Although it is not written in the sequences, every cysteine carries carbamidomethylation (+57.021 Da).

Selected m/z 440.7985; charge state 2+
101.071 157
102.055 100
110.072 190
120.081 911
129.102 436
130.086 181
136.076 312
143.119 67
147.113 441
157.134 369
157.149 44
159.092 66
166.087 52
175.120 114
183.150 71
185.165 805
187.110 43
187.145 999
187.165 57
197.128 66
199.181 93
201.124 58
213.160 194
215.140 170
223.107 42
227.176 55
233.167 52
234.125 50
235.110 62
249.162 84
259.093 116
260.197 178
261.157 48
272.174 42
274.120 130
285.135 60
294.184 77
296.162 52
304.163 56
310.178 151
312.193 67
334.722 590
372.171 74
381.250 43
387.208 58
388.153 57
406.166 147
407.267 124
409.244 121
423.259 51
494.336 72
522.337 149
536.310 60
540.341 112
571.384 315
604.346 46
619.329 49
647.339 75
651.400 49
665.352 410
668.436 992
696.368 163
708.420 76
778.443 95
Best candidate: VIPPTLLK 98%
Modifications: none; Formula: C43H77N9O10; Mass error: +3.5 ppm; Intensity explained: 41%; Backbone bonds with an ion: 5 of 7; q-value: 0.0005; Order taken from the database: V1-I2, T5-L6
Peak annotations:
101.071 157 unassigned
102.055 100 unassigned
110.072 190 unassigned
120.081 911 unassigned
129.102 436 y1-H2O
130.086 181 y1-NH3
136.076 312 unassigned
143.119 67 unassigned
147.113 441 y1
157.134 369 unassigned
157.149 44 unassigned
159.092 66 unassigned
166.087 52 unassigned
175.120 114 unassigned
183.150 71 unassigned
185.165 805 a2
187.110 43 unassigned
187.145 999 unassigned
187.165 57 unassigned
197.128 66 unassigned
199.181 93 unassigned
201.124 58 unassigned
213.160 194 b2
215.140 170 unassigned
223.107 42 unassigned
227.176 55 unassigned
233.167 52 unassigned
234.125 50 unassigned
235.110 62 unassigned
249.162 84 unassigned
259.093 116 unassigned
260.197 178 y2
261.157 48 unassigned
272.174 42 unassigned
274.120 130 unassigned
285.135 60 unassigned
294.184 77 PTL-H2O internal
296.162 52 PPT internal
304.163 56 unassigned
310.178 151 unassigned
312.193 67 PTL internal
334.722 590 y6(2+)
372.171 74 unassigned
381.250 43 unassigned
387.208 58 unassigned
388.153 57 unassigned
406.166 147 unassigned
407.267 124 b4
409.244 121 IPPT internal
423.259 51 unassigned
494.336 72 unassigned
522.337 149 unassigned
536.310 60 unassigned
540.341 112 unassigned
571.384 315 y5
604.346 46 unassigned
619.329 49 unassigned
647.339 75 unassigned
651.400 49 unassigned
665.352 410 unassigned
668.436 992 y6
696.368 163 unassigned
708.420 76 unassigned
778.443 95 unassigned

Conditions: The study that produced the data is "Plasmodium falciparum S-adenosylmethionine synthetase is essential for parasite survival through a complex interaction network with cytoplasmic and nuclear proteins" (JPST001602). Digestion protease: trypsin. Method used for fragmentation: HCD.